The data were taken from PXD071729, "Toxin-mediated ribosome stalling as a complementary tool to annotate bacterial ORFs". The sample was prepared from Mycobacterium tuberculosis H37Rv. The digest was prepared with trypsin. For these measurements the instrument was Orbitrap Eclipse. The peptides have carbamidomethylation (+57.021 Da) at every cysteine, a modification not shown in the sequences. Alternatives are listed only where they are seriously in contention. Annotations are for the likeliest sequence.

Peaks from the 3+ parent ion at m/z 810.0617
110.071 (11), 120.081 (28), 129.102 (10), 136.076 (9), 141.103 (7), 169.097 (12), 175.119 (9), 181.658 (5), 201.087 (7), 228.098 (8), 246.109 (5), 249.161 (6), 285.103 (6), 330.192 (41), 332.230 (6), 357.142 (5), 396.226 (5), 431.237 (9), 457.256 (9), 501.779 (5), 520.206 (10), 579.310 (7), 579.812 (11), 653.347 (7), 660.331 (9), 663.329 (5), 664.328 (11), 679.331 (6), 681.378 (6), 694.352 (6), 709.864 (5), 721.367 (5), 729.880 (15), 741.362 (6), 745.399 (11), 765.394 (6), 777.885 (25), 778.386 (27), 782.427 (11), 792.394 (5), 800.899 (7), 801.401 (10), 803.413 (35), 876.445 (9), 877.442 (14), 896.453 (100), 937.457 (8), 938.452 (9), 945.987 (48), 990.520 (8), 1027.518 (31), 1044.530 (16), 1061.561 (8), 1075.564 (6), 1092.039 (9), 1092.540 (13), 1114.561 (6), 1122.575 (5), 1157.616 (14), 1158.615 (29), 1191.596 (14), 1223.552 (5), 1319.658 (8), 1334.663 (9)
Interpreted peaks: 175.119 = y1 +R, 745.399 = y7, 501.779 = y9^2+ +TR, 729.880 = y13^2+, 803.413 = y14^2+ +F, 896.453 = y15^2+ +W, 945.987 = y16^2+ +V, 1027.518 = y17^2+ +Y, 1092.039 = y18^2+ +E, 246.109 = b3 +SGT, 1114.561 = y10-NH3, 721.367 = y13-NH3^2+, 228.098 = b3-H2O, 357.142 = b4-H2O, 520.206 = b5-H2O, 120.081 = imm(F), 136.076 = imm(Y), 1092.540 = y18^2+ 13C
Proposed sequence: SGTEYVWFNNVETRPGVGYPR
Certainty: high
Lower-ranked matches: none close
Modified residues: none | Calculated mass: 2427.1608 Da | Precursor error: +1.0 ppm | Backbone bonds with an ion: 9 of 20 | Source protein: Probable respiratory nitrate reductase (Beta chain) NarH (narH, O06560) | Location: 34-54 | Residues the ladder does not order: S1-T3, N9-E12, T13-R14, P15-P20
Likely interfering peptide: EAVGAFFDTHIAANR, charge 2, m/z 809.90; its peaks: 201.087 = b2, 431.237 = y4, 681.378 = y6, 782.427 = y7, 1044.530 = y9, 1191.596 = y10, 1319.658 = y12